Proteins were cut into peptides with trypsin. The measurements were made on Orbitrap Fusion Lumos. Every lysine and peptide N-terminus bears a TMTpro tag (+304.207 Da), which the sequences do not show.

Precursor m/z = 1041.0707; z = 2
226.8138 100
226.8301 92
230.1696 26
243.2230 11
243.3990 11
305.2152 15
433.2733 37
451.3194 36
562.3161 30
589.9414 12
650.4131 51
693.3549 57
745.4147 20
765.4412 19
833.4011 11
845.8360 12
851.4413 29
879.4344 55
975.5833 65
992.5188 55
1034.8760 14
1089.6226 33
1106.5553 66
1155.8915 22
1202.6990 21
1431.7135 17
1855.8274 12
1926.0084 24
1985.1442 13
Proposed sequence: QEMWINPLDAQK
Estimated probability: 99%
Could also be: none in contention
Elemental formula: C81[13C]14H151N19[15N]4O26S
Theoretical neutral mass: 2080.1272 Da
Fragment matches: cleaved tag 305.2152, b1 433.2733, y1 451.3194, b2 562.3161, y3 650.4131, b3 693.3549, y4 765.4412, a4 851.4413, b4 879.4344, y6 975.5833, b5 992.5188, y7 1089.6226, b6 1106.5553, y8 1202.6990, b9 1431.7135